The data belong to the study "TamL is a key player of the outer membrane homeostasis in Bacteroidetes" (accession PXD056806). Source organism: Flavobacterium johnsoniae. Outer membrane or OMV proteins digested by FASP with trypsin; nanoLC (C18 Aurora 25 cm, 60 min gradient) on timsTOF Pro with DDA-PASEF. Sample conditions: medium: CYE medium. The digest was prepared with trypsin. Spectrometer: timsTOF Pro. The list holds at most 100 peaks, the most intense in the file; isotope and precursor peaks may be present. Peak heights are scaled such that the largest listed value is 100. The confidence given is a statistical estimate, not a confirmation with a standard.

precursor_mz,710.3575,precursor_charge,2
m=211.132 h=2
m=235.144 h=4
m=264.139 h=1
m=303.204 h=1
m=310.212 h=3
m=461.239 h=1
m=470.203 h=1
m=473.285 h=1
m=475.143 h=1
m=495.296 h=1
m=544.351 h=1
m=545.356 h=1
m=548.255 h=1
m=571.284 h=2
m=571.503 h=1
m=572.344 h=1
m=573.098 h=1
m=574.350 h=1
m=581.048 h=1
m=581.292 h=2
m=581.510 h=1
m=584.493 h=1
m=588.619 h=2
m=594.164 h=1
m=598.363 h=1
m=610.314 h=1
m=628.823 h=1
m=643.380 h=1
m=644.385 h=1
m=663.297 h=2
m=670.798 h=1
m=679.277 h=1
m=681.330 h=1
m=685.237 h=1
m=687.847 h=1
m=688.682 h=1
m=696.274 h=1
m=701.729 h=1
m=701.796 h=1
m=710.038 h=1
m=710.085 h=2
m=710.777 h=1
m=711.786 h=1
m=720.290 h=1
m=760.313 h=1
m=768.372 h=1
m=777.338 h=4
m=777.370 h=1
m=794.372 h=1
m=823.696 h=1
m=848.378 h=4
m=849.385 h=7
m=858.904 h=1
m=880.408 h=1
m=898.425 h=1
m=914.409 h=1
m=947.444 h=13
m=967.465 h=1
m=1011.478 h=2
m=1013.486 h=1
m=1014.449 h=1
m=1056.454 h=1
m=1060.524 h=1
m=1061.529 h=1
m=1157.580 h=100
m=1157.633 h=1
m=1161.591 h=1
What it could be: {"YVPLVANDSAENK": 0.99}
Modified residues: none; Formula: C62H98N16O22; Monoisotopic mass: 1418.7042 Da; Error: -2.6 ppm; Share of listed intensity explained: 74%; Bond coverage: 8 of 12; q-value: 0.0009; Protein match: Chemotaxis protein MotB (SAMN05444388_11065, A0A1M5SNU0); Neutral mass: 1418.700 Da
Peaks accounted for:
- 461.24: y4
- 663.30: y6 +DS
- 777.34: y7 +N
- 848.38: y8 +A
- 947.44: y9 +V
- 1060.52: y10 +L
- 1157.58: y11 +P
- 628.82: y12^2 +V
- 572.34: b5
- 643.38: b6 +A
- 760.31: y7-NH3
- 1013.49: b10-NH3
- 235.14: a2
- 544.35: a5
- 310.21: int VPL
- 495.30: int PLVAN
- 1061.53: y10 iso1